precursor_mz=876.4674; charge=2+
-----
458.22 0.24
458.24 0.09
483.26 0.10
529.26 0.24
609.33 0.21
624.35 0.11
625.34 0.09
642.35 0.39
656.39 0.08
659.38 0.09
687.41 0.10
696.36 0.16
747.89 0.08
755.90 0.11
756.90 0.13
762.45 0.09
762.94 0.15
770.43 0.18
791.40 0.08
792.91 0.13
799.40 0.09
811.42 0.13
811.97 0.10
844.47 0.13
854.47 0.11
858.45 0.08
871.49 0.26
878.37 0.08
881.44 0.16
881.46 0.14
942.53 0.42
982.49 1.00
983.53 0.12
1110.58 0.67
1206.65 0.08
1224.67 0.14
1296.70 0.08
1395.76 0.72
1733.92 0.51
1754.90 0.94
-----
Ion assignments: b5 458.22; b6 529.26; y5 609.33; b7 642.35; y6 696.36; y14²⁺ 755.90; b8 770.43; y15²⁺ 791.40; b9-NH3 854.47; b9 871.49; y8 881.44; b10 942.53; y9 982.49; y10 1110.58; y11-NH3 1206.65; y13 1395.76
Match: GLADTALKTANSGYLTR
Probability correct: 0.99
Modifications: none | Formula: C75H126N22O26 | Monoisotopic mass: 1750.9214 Da | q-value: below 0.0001 | From protein: DNA-directed RNA polymerase subunit beta' (rpoC, P0A8T8) | Protein's organism: Escherichia coli | Precursor neutral mass: 1750.920 Da | Order not fixed by the main ion series: G1-L2, G13-R17

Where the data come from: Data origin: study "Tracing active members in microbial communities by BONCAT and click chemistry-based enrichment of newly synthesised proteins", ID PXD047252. Organisms in this study: Saccharomyces cerevisiae and Escherichia coli str. K-12 substr. W3110. Conditions of this sample: extract: newly synthesised protein eluate (amino acid-blocked streptavidin beads). The digest was prepared with trypsin. Which instrument? Bruker Daltonics timsTOF series.